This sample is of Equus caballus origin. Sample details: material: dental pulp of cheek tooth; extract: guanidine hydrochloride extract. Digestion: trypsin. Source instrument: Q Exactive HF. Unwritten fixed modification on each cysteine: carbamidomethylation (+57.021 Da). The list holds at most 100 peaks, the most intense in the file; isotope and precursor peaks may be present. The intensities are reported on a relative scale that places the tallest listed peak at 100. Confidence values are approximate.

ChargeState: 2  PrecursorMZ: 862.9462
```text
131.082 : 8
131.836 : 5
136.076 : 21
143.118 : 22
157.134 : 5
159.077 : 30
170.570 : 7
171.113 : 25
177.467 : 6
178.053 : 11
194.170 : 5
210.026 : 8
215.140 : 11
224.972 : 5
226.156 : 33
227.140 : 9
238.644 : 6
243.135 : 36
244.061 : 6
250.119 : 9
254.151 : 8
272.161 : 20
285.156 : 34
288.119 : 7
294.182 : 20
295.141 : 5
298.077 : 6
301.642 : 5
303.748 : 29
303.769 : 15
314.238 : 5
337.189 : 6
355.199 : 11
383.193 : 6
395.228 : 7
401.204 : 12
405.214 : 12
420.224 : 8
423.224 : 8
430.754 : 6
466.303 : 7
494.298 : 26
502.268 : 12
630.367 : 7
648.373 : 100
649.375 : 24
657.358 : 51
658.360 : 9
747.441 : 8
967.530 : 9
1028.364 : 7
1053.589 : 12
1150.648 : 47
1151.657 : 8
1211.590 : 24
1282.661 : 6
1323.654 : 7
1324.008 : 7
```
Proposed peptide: SALELDEGYVPKEFK
Conf.: 0.99
Runners-up: none close
PTMs: none
Chemical formula: C79H121N17O26
Monoisotopic mass: 1723.8669 Da
Error: +6.4 ppm
Matched intensity: 40%
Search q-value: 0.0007
Cleavage: one end was not made by the enzyme
Stretches of unproven order: S1-A2, D6-E7, G8-Y9, P11-K12, F14-K15
Explained peaks: y5+ 648.373 | b2+ 159.077 | y5+ 13C 649.375 | y10+ 1211.590 | immonium Y 136.076 | y2+ 294.182 | b3+ 272.161 | y3-H2O+ 405.214 | b4+ 401.204 | PKEF internal 502.268 | PKE internal 355.199 | y8+ 967.530 | b3-H2O+ 254.151 | y3+ 423.224 | y6+ 747.441 | a2+ 131.082 | y5-H2O+ 630.367 | PKE-H2O internal 337.189 | b4-H2O+ 383.193